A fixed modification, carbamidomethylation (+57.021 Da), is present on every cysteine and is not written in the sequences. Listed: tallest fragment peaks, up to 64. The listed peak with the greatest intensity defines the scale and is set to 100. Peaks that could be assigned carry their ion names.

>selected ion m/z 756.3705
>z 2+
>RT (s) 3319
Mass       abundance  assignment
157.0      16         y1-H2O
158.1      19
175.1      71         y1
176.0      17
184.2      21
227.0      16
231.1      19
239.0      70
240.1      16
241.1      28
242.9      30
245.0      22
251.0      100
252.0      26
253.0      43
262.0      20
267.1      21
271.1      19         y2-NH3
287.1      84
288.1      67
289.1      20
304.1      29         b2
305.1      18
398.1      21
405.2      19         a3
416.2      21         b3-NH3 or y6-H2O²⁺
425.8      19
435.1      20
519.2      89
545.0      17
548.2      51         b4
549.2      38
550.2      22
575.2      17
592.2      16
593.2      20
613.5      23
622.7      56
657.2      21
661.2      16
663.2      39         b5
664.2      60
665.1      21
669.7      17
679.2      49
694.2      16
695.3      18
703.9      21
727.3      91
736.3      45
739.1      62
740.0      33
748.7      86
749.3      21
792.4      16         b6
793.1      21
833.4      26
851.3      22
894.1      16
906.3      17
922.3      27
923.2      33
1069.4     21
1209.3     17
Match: FREDDEEFRLR - secure
Mods: none
Monoisotopic mass: 1510.7165 Da
Share of listed intensity explained: 14%
Bonds covered: 5 of 10
Source protein: Putative baseplate component (ORF73, F1D195)
Precursor neutral mass: 1510.726 Da
Residues the ladder does not order: F1-R2, E3-D4, E7-L10

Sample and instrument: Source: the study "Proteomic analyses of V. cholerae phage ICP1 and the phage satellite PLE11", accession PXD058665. The study's record names Vibrio cholerae O1 biovar El Tor str. N16961 and Vibrio phage ICP1_2006_E. Recorded for this sample: strain: ICP1_2006_Dha_E deltaCRISPR deltacas2-3; material: purified ICP1 virions; genotype: PLE-negative host; treatment: infection with ICP1_2006_Dha_E deltaCRISPR deltacas2-3 at MOI 2.5. Enzyme: trypsin. These are HCD spectra acquired on Orbitrap Fusion Lumos. The fragment scans are low resolution (about ±0.5 m/z).